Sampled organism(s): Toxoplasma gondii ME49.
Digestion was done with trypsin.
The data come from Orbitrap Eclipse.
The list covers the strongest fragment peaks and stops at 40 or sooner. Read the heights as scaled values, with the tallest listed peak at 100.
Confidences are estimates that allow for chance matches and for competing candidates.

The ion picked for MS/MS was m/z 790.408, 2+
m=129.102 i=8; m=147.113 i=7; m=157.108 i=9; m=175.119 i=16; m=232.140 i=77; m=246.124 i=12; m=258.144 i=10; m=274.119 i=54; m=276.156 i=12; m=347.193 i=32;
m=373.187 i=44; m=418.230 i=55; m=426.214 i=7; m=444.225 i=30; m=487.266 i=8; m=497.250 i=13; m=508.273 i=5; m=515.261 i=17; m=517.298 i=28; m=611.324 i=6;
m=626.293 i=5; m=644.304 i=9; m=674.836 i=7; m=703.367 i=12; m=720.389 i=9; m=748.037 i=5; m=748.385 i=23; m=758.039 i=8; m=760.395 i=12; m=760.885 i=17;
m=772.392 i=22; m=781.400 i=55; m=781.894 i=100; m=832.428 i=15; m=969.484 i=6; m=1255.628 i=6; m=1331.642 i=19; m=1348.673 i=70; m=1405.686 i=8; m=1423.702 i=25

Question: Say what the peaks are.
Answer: 175.12: y(1), 232.14: y(2), 832.43: y(8), 969.48: y(9), 1255.63: y(12), 1423.70: y(14), 611.32: b(6), 748.39: b(7), 508.27: b(10)²⁺, 1348.67: b(13), 674.84: b(13)²⁺, 1405.69: b(14), 157.11: y(1)-H2O, 1331.64: b(13)-NH3, 720.39: a(7), 781.40: precursor-H2O²⁺, 781.89: precursor-NH3²⁺

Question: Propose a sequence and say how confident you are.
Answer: RPAASQHPGLFADGR
Posterior probability: 0.99
Alternatives: none